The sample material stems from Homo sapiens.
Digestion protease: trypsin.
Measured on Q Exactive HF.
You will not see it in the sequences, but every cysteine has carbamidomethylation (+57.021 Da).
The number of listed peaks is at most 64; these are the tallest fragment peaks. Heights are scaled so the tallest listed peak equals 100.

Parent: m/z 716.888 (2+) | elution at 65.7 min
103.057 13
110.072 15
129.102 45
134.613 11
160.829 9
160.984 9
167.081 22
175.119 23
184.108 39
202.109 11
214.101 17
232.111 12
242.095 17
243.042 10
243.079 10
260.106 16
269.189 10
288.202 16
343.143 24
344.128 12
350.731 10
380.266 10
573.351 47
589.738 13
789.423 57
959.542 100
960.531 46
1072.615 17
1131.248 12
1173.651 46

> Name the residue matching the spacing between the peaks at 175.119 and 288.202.
They sit 113.083 apart, and that matches leucine or isoleucine (L/I) (residue mass 113.084).

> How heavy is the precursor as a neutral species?
1431.761 Da [(m/z − 1.00728) × 2].

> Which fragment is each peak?
175.119 y1; 232.111 a2; 242.095 b2-H2O; 243.079 b2-NH3; 260.106 b2; 288.202 y2; 343.143 b3-H2O; 344.128 b3-NH3; 573.351 y4; 789.423 y6; 1072.615 y9; 1173.651 y10

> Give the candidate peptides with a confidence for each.
QMTLGITDVWLR
Est. probability: 99%

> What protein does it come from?
Unconventional myosin-VIIb (MYO7B, Q6PIF6), residues 722 to 733.

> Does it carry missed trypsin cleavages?
Missed cleavages: none.

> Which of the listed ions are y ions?
y1, y2, y4, y6, y9 and y10.